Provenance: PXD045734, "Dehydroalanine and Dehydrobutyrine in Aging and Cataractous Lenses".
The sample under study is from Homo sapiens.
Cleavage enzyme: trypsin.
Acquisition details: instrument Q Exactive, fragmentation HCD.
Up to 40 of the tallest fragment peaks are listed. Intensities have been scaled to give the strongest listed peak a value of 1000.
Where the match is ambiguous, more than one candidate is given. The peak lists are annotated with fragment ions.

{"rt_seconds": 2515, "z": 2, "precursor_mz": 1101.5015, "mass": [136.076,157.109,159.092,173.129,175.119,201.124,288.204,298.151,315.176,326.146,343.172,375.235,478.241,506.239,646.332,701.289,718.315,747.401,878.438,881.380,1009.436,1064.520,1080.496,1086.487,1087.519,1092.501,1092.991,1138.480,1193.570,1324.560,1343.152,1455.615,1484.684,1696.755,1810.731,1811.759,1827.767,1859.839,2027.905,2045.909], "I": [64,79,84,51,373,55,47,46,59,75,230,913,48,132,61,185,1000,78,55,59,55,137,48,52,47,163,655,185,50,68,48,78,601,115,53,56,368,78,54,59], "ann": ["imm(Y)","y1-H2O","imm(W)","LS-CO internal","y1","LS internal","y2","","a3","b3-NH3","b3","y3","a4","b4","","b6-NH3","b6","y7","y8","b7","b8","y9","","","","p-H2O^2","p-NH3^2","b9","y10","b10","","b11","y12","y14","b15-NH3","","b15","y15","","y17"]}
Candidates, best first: {"RGEYPDYQQ[Deamidated]WMGLSDSIR": "almost certain"}
Precursor error: +1.7 ppm
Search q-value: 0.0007
Measured neutral mass: 2200.988 Da